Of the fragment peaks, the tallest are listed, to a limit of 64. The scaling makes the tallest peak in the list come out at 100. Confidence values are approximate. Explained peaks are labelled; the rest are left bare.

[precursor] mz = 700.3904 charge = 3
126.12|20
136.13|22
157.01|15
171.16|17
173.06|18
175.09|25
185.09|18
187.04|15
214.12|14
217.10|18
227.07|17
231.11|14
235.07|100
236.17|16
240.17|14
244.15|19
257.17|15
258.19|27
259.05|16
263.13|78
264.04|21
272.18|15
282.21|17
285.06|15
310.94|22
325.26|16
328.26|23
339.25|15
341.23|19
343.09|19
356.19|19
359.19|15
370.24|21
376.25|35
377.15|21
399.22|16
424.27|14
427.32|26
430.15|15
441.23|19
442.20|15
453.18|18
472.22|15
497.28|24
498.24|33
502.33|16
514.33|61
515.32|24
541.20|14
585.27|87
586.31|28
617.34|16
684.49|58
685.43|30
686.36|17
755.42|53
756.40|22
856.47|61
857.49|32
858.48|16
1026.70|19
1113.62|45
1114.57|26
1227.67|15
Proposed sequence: unknown
Precursor neutral mass: 2098.149 Da

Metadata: The material is from Mus musculus. Which instrument? Orbitrap Fusion Lumos. Fragment m/z values are accurate only to about 0.5.